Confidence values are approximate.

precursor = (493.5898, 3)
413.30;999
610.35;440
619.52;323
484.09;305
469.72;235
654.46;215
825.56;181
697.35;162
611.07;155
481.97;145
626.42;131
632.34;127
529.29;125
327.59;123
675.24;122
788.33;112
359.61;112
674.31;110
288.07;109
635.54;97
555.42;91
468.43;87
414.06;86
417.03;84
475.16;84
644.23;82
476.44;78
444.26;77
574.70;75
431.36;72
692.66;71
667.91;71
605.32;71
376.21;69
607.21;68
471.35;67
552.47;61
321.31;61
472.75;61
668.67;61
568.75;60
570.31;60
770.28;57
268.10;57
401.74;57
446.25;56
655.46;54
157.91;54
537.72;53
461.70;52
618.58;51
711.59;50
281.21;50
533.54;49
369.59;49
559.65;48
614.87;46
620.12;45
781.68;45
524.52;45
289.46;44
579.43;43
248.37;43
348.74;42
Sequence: IKPSVEPSAGHDEL [0.98]
Chemical formula: C64H103N17O23
Mass error: +4.3 ppm
Explained intensity: 36%
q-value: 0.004
From protein: Stromal cell-derived factor 2-like protein 1 (SDF2L1, Q9HCN8)
Protein positions: 208-221
Taxon: Homo sapiens
Cleavage: one end was not made by the enzyme
Stretches of unproven order: I1-K2, P3-E6, P7-A9, H11-L14
Labelled peaks: 327.59 (b(6)++), 413.30 (y(8)++), 484.09 (b(10)++), 570.31 (y(5)), 619.52 (y(12)++), 626.42 (a(6)), 654.46 (b(6)), 655.46 (b(6) M+1), 674.31 (b(13)++ or y(13)-H2O++), 825.56 (y(8))

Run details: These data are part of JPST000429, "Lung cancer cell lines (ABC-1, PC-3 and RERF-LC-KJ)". organism=Homo sapiens. Sample conditions: strain: RERF-LC-KJ; material: cells; health: lung adenocarcinoma. Digested with trypsin. Run on LTQ Orbitrap, fragmented with CID. Fragment masses are of low resolution, good to about 0.5 m/z.